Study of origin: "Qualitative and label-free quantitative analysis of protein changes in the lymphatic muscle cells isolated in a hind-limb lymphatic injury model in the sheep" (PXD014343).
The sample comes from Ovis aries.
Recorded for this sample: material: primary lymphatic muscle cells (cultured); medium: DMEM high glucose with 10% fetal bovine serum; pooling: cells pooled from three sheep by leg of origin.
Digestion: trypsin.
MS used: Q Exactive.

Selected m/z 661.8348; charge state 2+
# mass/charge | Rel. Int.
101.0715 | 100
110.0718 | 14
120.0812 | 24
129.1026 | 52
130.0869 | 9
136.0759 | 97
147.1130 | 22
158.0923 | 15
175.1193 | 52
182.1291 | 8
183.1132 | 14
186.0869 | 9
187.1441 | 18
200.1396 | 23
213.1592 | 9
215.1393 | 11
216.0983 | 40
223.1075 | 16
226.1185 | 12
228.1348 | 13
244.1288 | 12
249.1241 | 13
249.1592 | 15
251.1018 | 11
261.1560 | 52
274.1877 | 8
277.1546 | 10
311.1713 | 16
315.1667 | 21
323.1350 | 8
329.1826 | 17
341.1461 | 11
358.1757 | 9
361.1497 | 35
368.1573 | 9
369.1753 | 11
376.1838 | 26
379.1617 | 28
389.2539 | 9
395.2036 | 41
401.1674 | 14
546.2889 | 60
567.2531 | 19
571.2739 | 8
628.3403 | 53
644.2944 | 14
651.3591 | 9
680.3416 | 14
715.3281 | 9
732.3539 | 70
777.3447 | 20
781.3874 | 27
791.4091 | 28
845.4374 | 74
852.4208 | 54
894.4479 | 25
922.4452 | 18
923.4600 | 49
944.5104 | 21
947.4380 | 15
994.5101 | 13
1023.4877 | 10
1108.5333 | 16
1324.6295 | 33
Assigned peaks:
136.0759 Imm-Y
852.4208 y8
175.1193 y1
923.4600 y9
395.2036 y3
781.3874 y7
315.1667 internal AAAT
567.2531 y5
187.1441 a2
329.1826 b3
1108.5333 y11
311.1713 b3-H2O
158.0923 y1-NH3
680.3416 y6
994.5101 y10
244.1288 internal AAT
226.1185 internal AAT-H2O
215.1393 b2
358.1757 internal TNAA
Peptide candidates:
#1 LTNAAATLGDGYR | 0.90
Mods: none
Chemical formula: C56H91N17O20
Cleavages seen: 9 of 12
Protein match: procollagen-proline 3-dioxygenase (JEQ12_000215, A0A6P3TIG0)
Location: 489-501
Precursor neutral mass: 1321.655 Da
Residues the ladder does not order: L1-T2, G9-D10, G11-Y12